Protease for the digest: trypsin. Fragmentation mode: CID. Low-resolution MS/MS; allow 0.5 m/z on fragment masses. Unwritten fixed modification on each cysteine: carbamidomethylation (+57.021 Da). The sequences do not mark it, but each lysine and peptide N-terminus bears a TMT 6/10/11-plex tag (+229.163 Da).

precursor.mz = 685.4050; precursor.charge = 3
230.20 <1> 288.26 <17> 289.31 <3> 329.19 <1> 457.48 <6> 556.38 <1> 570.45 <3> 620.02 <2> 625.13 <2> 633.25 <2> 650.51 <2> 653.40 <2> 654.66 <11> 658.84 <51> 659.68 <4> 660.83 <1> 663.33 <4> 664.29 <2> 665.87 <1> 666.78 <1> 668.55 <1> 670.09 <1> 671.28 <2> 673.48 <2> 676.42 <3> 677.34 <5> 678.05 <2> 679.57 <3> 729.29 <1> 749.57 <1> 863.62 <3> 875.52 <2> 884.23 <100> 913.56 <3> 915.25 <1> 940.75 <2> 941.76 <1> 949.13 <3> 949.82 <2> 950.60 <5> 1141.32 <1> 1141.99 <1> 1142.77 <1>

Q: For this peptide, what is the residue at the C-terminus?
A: R = arginine.

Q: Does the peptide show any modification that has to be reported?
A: No.

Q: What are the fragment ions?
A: b12²⁺ (884.23) | y2 (288.26) | b8-H2O²⁺ (654.66) | b8²⁺ (663.33) | precursor-H2O³⁺ (679.57) | b4 (913.56) | y13²⁺ (863.62) | b7²⁺ (620.02) | b13²⁺ (940.75)

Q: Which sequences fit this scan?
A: VQVKPEVSPTQDIR
Match confidence: confident